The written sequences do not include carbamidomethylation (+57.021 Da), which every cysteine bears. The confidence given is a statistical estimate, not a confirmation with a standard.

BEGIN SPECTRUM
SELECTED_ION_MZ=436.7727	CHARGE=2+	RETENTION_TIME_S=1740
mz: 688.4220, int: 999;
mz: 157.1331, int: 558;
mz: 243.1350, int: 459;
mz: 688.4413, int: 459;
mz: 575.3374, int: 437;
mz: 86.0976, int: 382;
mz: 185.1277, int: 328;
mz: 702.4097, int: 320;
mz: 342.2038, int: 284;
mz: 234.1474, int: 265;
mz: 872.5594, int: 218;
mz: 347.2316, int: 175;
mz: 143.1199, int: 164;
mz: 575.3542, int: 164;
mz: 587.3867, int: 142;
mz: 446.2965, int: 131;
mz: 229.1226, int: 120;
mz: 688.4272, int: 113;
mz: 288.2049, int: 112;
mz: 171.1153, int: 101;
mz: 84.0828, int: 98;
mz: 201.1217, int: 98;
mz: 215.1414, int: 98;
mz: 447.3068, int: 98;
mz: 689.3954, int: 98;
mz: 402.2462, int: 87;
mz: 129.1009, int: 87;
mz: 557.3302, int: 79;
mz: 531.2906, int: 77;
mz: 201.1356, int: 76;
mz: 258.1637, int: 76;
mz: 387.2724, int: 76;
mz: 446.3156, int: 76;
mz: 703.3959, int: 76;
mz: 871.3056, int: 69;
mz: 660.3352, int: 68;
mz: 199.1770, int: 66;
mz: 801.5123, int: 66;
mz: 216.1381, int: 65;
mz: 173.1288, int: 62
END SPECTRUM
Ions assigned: 234.1474 (y2 +SK), 347.2316 (y3 +L), 446.2965 (y4 +V), 575.3374 (y5 +E), 688.4220 (y6 +I), 801.5123 (y7 +L), 185.1277 (b2 +AL), 129.1009 (y1-H2O), 216.1381 (y2-H2O), 215.1414 (y4-NH3^2), 557.3302 (y5-H2O), 157.1331 (a2), 173.1288 (LS-CO internal), 201.1217 (LS internal), 229.1226 (EV internal), 243.1350 (IE internal), 342.2038 (IEV internal), 84.0828 (imm. K-NH3), 86.0976 (imm. L/I)
Call: ALIEVLSK
Match confidence: 0.99
Chemical formula: C40H73N9O12
Monoisotopic mass: 871.5379 Da
Intensity explained: 64%
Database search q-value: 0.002
Protein: hydroxyacylglutathione hydrolase (MS3_00003226, A0A094ZTU2)
Species: Schistosoma haematobium

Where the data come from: The sample analysed here came from Schistosoma haematobium. Enzyme used for proteolysis: trypsin. Note that the instrument was TripleTOF 5600.